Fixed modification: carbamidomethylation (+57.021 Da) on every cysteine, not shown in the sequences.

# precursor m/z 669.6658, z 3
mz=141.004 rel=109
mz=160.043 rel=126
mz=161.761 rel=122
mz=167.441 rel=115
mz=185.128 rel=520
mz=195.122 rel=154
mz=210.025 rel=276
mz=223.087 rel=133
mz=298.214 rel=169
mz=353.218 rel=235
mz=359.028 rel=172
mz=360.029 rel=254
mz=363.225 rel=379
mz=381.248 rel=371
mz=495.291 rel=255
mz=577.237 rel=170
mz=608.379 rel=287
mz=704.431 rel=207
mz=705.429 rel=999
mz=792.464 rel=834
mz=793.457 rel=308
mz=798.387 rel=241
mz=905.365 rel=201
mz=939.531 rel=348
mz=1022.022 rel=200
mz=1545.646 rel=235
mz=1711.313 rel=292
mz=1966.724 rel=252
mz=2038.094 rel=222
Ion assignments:
- y1, 185.128
- y6(2+), 353.218
- y3, 381.248
- y4, 495.291
- y5, 608.379
- y6, 705.429
- y7, 792.464
- y8, 939.531
Interpretation: ATENDIYNFFSPLNPVR[Label:13C(6)15N(4)], probability 90%
Modifications: a heavy SILAC label on R17
Formula: C85[13C]6H133N19[15N]4O28
Explained intensity: 47%
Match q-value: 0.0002
Residues whose order the peaks leave open: A1-F9, P15-V16

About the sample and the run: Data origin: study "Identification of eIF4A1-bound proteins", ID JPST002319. The sample under study is from Homo sapiens. Sample details: strain: HEK293; material: cells; extract: streptavidin pulldown; silac mix: light naive cells vs heavy SBP-tagged eIF4A1-expressing cells. Protein digestion was performed with trypsin. Instrument of acquisition: Q Exactive.